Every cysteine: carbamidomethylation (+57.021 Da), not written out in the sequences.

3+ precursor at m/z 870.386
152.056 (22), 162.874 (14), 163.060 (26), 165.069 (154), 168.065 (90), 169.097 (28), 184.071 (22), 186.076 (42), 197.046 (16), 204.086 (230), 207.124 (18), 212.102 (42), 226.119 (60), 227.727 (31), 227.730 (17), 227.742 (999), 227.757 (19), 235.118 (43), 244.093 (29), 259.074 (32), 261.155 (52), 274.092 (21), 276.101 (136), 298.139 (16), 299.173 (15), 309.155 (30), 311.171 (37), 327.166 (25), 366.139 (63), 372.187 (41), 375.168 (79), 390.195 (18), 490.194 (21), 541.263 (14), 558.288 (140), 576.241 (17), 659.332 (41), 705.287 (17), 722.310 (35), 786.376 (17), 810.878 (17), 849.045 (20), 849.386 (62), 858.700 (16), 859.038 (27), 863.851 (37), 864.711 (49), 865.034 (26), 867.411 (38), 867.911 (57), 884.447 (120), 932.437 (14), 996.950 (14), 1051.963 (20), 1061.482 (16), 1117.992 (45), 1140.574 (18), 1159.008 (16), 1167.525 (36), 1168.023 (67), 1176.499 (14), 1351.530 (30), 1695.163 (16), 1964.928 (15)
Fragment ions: {"y(5)": 558.288, "b(2)": 276.101, "y(8)": 884.447, "b(3)": 375.168, "y(20)^2 13C": 1168.023, "y(15)^2 13C": 867.911, "y(2)": 261.155, "prec-NH3^3": 864.711, "y(19)^2": 1117.992, "b(2)-CH4SO": 212.102, "y(6)": 659.332, "y(3)-H2O": 372.187, "y(15)^2": 867.411, "b(3)-CH4SO": 311.171, "y(20)^2": 1167.525, "int(PHTEEQ)": 722.310, "b(2)-NH3": 259.074, "int(PQT-H2O)": 309.155, "int(PQT)": 327.166, "b(4)": 490.194, "prec-CH4SO^3": 849.045, "y(18)-NH3^2": 1051.963, "y(3)": 390.195, "y(10)": 1140.574, "y(20)-NH3^2": 1159.008, "int(PAE)": 298.139, "y(5)-NH3": 541.263}
Sequence: M[Oxidation]QVDQEEPHTEEQQPQTPAENK
Confidence in the match: fairly confident
Molecular formula: C106H165N31O44S; Matched intensity: 35%; Bond coverage: 10 of 21; Precursor neutral mass: 2608.136 Da; Stretches of unproven order: M1-Q2, Q5-E7, P8-E12, P15-Q16, P18-A19, N21-K22

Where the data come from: The sample was digested using trypsin. These are HCD spectra.